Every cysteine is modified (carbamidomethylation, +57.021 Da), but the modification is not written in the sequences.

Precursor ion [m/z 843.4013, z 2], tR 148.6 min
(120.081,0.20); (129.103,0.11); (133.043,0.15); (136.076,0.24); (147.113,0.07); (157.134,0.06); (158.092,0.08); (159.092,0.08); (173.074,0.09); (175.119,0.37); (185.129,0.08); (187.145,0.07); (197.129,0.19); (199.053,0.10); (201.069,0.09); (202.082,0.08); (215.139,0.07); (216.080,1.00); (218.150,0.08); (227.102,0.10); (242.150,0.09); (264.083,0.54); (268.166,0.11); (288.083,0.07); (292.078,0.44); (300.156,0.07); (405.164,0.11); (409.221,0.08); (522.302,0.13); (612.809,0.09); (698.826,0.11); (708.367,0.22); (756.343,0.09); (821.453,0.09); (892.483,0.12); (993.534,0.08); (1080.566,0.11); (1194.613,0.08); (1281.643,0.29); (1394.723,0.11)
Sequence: CMISNSTAIGEIFSR
Posterior probability: 99%
Close rivals: none found
Monoisotopic mass: 1684.7913 Da | Mass error: -1.9 ppm | Matched intensity: 56% | Backbone bonds with an ion: 11 of 14 | Precursor neutral mass: 1684.788 Da
Ion assignments: y(1) 175.119; y(3) 409.221; y(4) 522.302; y(6) 708.367; y(7) 821.453; y(8) 892.483; y(9) 993.534; y(10) 1080.566; y(11) 1194.613; y(12) 1281.643; y(13) 1394.723; b(2) 292.078; b(3) 405.164; y(1)-NH3 158.092; a(1) 133.043; a(2) 264.083; internal AI-CO 157.134; internal AI 185.129; internal SN 202.082; internal AIG 242.150; internal IGE 300.156; F immonium 120.081

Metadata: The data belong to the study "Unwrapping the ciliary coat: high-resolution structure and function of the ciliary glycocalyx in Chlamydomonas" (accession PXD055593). Sampled organism(s): Chlamydomonas reinhardtii. Experimental condition: strain: M32; genotype: wild type; material: isolated cilia. Cleavage enzyme: trypsin. Data were collected with HCD fragmentation on Q Exactive HF.